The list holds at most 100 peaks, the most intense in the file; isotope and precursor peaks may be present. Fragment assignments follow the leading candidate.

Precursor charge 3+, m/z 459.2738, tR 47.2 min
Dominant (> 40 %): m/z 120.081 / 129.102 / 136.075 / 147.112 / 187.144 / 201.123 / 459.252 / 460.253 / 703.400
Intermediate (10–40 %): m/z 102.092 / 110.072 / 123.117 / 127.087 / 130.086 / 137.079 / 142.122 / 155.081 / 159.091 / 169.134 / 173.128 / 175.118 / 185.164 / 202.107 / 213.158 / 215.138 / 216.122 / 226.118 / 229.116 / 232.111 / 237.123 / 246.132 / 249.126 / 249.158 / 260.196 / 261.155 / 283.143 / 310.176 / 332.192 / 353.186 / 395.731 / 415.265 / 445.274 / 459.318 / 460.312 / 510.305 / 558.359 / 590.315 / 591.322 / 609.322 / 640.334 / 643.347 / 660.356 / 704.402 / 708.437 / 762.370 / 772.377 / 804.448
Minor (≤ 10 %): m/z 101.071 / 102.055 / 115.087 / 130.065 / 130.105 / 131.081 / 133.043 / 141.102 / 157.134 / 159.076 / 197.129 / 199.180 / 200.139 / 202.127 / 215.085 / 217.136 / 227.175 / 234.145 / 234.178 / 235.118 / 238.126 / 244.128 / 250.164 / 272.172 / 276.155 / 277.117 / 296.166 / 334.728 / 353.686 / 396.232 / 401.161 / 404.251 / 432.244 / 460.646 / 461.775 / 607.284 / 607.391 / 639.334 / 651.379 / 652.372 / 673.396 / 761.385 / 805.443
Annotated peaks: 147.112 (y1), 261.155 (y2), 131.081 (y2++), 332.192 (y3), 445.274 (y4), 558.359 (y5), 461.775 (y8++), 510.305 (y9++), 229.116 (b2), 296.166 (b5++), 353.186 (b6++), 129.102 (y1-H2O), 130.086 (y1-NH3), 244.128 (y2-NH3), 201.123 (a2), 110.072 (immonium H), 130.105 (y1-H2O isotope), 202.127 (a2 isotope), 353.686 (b6++ isotope)
Potential peptides: {"DIKPHNILLANK": "99%"}
Formula: C62H106N18O17
Theoretical neutral mass: 1374.7983 Da
Error: +0.9 ppm
Explained intensity: 24%
Backbone bonds with an ion: 10 of 11
Measured neutral mass: 1374.800 Da
Order taken from the database: D1-I2

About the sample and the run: The protein sample was treated with trypsin for digestion. Spectra were recorded on Q Exactive HF-X using HCD fragmentation.